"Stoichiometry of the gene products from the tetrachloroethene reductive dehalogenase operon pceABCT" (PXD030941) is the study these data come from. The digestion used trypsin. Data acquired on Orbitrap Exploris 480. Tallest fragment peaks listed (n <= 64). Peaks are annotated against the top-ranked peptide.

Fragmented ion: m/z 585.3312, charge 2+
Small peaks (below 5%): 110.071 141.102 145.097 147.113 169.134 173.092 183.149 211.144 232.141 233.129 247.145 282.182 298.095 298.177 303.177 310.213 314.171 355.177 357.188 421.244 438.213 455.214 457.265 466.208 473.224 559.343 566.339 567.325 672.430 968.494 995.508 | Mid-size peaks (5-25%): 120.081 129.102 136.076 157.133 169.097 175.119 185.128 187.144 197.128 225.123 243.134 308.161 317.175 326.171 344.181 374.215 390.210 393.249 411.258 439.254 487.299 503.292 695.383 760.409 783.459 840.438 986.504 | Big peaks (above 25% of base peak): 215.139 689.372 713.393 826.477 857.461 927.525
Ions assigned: 175.119: y1 +R, 232.141: y2 +G, 303.177: y3 +A, 374.215: y4 +A, 487.299: y5 +I, 713.393: y7 +EP, 826.477: y8 +L, 927.525: y9 +T, 243.134: b2 +EL, 344.181: b3 +T, 457.265: b4 +L, 357.188: y4-NH3, 567.325: y6-NH3, 695.383: y7-H2O, 225.123: b2-H2O, 326.171: b3-H2O, 439.254: b4-H2O, 215.139: a2, 157.133: internal IA-CO, 183.149: internal PI-CO, 185.128: internal IA, 211.144: internal PI, 282.182: internal PIA
Assignment: ELTLEPIAAGR, 0.99
Mods: none
Chemical formula: C51H88N14O17
Calculated monoisotopic mass: 1168.6452 Da
Mass error: +2.3 ppm
Share of listed intensity explained: 51%
Cleavages seen: 8 of 10
Residues the ladder does not order: E1-L2, E5-P6